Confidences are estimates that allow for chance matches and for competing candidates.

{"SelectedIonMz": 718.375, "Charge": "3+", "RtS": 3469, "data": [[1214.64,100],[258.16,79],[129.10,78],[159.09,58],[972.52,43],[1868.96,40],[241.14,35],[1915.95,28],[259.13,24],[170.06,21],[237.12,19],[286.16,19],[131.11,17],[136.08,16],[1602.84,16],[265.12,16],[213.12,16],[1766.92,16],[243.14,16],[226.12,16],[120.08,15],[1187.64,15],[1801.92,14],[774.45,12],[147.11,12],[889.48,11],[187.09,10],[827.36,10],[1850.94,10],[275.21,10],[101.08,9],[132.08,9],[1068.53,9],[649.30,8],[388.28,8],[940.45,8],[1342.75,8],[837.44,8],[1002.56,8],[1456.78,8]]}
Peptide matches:
- WVTYFNKPDIDAWELKK - confident, 99%
Theoretical neutral mass: 2152.0993 Da; Bond coverage: 10 of 16; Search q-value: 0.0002; Precursor neutral mass: 2152.103 Da; Order taken from the database: W1-V2, Y4-F5, P8-D9, A12-L15
Assignments: 120.08 immonium F | 136.08 immonium Y | 147.11 y1 | 159.09 immonium W | 237.12 int TY-CO | 258.16 a2 | 265.12 int TY | 275.21 y2 | 286.16 b2 | 774.45 y6 | 889.48 y7 | 1002.56 y8 | 1214.64 y10 | 1342.75 y11 | 1456.78 y12 | 1766.92 y14 | 1850.94 y15-NH3

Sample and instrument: The material is from Acipenser baerii. The proteins were cleaved with trypsin. Data acquired on Orbitrap Exploris 480.